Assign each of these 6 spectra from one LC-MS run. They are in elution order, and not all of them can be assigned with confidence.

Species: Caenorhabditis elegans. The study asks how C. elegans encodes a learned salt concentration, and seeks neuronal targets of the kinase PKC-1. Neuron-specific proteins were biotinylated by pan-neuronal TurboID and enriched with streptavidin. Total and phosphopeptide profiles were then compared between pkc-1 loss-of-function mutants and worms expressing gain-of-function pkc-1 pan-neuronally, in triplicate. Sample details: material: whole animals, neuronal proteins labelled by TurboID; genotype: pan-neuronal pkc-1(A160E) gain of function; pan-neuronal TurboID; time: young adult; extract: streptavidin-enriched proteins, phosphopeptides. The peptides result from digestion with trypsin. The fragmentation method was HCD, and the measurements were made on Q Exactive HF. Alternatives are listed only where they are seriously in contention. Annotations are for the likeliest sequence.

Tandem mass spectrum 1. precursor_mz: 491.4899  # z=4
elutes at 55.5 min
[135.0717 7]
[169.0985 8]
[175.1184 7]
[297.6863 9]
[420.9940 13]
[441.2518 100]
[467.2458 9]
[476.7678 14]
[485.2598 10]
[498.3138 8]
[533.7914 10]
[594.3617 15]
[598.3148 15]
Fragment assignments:
- y1 +R, 175.1184
- y8(2+), 441.2518
- y9(2+) +A, 476.7678
- y10(2+) +N, 533.7914
- y11(2+) +E, 598.3148
- b2-NH3, 169.0985
Best hit: KGS[Phospho]KATDENAPATRPPSR
Probability correct: 60%
Also possible: KGSKAT[Phospho]DENAPATRPPSR 30%

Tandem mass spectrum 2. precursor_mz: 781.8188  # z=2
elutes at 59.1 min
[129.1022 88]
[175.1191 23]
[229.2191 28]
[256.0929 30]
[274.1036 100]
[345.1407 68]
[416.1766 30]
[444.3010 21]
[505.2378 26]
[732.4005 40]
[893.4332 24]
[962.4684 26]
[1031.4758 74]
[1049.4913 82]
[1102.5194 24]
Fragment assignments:
- y1 +R, 175.1191
- y4 +NSE, 505.2378
- y8, 893.4332
- b3 +ASD, 274.1036
- b4 +A, 345.1407
- b5 +A, 416.1766
- y10-H3PO4, 1049.4913
- b3-H2O, 256.0929
Best hit: ASDAASS[Phospho]STSINSER
Probability correct: 80%
Also possible: ASDAAS[Phospho]SSTSINSER 10%

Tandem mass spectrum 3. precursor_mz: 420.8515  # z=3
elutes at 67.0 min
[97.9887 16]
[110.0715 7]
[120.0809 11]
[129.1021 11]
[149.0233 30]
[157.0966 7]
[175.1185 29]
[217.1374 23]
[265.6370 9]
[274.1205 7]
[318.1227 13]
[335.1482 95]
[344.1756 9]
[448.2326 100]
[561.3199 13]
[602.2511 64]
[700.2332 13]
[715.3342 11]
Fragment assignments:
- y1 +R, 175.1185
- y2 +C[Carbamidomethyl], 335.1482
- y3 +L, 448.2326
- y4 +L, 561.3199
- b6, 700.2332
- y2-NH3, 318.1227
- b6-H3PO4, 602.2511
- b7-H3PO4, 715.3342
- int. LC[Carbamidomethyl], 274.1205
Best hit: S[Phospho]SRSSDLLC[Carbamidomethyl]R
Probability correct: 30%
Also possible: SSRS[Phospho]SDLLC[Carbamidomethyl]R 25%; SS[Phospho]RSSDLLC[Carbamidomethyl]R 25%; SSRSS[Phospho]DLLC[Carbamidomethyl]R 10%

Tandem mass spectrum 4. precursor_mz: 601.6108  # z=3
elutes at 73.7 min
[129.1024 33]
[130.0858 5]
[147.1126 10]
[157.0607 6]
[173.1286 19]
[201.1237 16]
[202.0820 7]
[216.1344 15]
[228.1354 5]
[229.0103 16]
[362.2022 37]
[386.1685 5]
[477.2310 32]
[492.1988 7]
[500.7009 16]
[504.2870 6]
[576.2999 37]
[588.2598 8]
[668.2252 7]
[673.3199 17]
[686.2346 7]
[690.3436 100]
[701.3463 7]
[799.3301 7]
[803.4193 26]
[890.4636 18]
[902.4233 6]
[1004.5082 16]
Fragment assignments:
- y1 +K, 147.1126
- y4 +GSA, 362.2022
- y5 +D, 477.2310
- y6 +V, 576.2999
- y7 +N, 690.3436
- y8 +L, 803.4193
- y9 +S, 890.4636
- y10 +N, 1004.5082
- b2 +SK, 216.1344
- b6, 686.2346
- b7 +I, 799.3301
- b9(2+) +NS, 500.7009
- y1-H2O, 129.1024
- y1-NH3, 130.0858
- y2-NH3, 201.1237
- y7-NH3, 673.3199
- b6-H3PO4, 588.2598
- b6-H2O, 668.2252
- b7-H3PO4, 701.3463
- b9-H3PO4, 902.4233
- b9-NH3(2+), 492.1988
- int. NS, 202.0820
- int. IN, 228.1354
- int. NVDG, 386.1685
Best hit: SKSS[Phospho]ESINSLNVDGSAK
Probability correct: 45%
Also possible: SKS[Phospho]SESINSLNVDGSAK 45%; SKSSES[Phospho]INSLNVDGSAK 5%

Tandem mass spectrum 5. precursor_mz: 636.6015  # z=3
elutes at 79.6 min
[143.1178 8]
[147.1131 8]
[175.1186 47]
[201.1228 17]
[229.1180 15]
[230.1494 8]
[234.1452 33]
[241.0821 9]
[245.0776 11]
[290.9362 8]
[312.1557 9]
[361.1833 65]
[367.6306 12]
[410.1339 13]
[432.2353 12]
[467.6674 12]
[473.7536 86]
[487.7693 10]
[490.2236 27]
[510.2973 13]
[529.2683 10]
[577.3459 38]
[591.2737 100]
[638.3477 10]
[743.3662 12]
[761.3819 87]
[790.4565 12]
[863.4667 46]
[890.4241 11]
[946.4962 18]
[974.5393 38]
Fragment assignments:
- y1 +R, 175.1186
- y3 +GE, 361.1833
- y4 +E, 490.2236
- y5 +T, 591.2737
- y7 +GL, 761.3819
- y8 +E, 890.4241
- b2 +TK, 230.1494
- y7-H2O, 743.3662
- int. ED, 245.0776
Best hit: TKS[Phospho]FTEDEEGLTEGER
Probability correct: 55%
Also possible: TKSFT[Phospho]EDEEGLTEGER 30%; T[Phospho]KSFTEDEEGLTEGER 5%

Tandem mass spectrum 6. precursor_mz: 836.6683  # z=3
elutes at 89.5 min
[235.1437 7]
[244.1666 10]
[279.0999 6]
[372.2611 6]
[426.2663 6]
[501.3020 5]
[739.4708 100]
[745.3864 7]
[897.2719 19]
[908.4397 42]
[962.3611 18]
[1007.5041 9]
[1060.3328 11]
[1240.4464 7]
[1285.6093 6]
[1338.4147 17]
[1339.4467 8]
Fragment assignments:
- y2 +PK, 244.1666
- y3 +K, 372.2611
- y4 +E, 501.3020
- y6 +ED, 745.3864
- y7 +Y, 908.4397
- y8 +V, 1007.5041
- y10 +DY, 1285.6093
- b7, 897.2719
- b8 +Y, 1060.3328
- b10 +YD, 1338.4147
- b8-H3PO4, 962.3611
- b10-H3PO4, 1240.4464
- int. DY, 279.0999
Best hit: NRNS[Phospho]DDDYYDYVYEDEKPK
Probability correct: 99%
Mods: phosphorylation on S4; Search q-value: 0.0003